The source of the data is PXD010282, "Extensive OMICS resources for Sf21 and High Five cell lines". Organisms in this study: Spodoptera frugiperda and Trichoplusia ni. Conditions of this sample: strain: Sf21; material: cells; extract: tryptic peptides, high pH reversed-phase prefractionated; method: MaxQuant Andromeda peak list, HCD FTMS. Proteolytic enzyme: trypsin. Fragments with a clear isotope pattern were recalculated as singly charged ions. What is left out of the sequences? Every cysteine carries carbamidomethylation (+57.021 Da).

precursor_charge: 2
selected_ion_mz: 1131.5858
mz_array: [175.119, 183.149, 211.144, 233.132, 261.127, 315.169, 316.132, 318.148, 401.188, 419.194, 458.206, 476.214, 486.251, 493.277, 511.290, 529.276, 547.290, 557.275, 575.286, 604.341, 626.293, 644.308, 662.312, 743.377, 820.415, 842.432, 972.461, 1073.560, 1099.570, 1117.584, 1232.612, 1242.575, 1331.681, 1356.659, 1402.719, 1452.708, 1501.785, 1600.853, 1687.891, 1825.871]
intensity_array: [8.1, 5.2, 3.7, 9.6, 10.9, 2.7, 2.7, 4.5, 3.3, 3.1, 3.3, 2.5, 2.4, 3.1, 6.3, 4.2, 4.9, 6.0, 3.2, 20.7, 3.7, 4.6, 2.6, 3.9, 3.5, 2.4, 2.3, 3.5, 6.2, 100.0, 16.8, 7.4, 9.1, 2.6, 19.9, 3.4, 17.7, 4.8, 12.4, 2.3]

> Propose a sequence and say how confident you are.
* M[Oxidation]LGTGVSVVAVDPSLTDTNITR: 0.99

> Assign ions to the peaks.
mz,ion
175.119,y1 +R
604.341,y5
820.415,y7 +TD
1117.584,y10 +PSL
1232.612,y11 +D
1331.681,y12 +V
1402.719,y13 +A
1501.785,y14 +V
1600.853,y15 +V
1687.891,y16 +S
261.127,b2 +M[Oxidation]L
318.148,b3 +G
419.194,b4 +T
476.214,b5 +G
575.286,b6 +V
662.312,b7 +S
1099.570,y10-H2O
401.188,b4-H2O
458.206,b5-H2O
511.290,b6-CH4SO
557.275,b6-H2O
644.308,b7-H2O
743.377,b8-H2O
233.132,a2
547.290,a6

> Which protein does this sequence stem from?
Retinol dehydrogenase 13-like (LOC118275700, A0A2H1V0I4, Spodoptera frugiperda), residues 220 to 241.